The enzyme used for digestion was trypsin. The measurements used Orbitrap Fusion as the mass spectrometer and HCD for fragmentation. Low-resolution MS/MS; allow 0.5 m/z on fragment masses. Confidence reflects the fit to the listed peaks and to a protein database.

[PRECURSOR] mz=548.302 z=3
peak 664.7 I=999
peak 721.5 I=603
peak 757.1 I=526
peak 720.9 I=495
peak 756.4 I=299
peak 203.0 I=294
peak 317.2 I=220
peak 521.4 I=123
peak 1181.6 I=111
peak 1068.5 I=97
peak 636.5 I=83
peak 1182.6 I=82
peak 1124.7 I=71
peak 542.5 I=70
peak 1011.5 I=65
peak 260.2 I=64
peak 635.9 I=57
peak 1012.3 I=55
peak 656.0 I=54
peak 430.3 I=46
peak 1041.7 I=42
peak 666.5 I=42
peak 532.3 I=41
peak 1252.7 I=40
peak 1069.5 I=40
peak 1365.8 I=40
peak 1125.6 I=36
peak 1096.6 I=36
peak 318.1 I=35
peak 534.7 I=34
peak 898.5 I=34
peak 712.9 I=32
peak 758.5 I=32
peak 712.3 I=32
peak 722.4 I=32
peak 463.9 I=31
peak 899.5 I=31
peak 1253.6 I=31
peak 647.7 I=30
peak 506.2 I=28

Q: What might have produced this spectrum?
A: MAIGNDDRLNLIGIK (confidence 99%)

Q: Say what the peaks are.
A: 664.7 [y12²⁺] | 720.9 [y13²⁺] | 756.4 [y14²⁺] | 203.0 [b2] | 317.2 [y3] | 521.4 [y9²⁺] | 260.2 [y2] | 635.9 [y11²⁺] | 430.3 [y4] | 1041.7 [y9] | 1252.7 [y11-H2O] | 1365.8 [b13-H2O] | 463.9 [y8²⁺] | 1253.6 [y11-H2O+i]

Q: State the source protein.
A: T-complex protein 1 subunit eta (CCT7, Q9SF16), residues 187 to 201.

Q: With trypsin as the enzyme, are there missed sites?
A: 1, located after R8.

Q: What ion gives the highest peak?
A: m/z 664.7 is identified as y12²⁺, representing the last 12 residues (GNDDRLNLIGIK), charge 2+.

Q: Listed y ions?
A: y2, y3, y4, y8, y9, y11, y12, y13 and y14.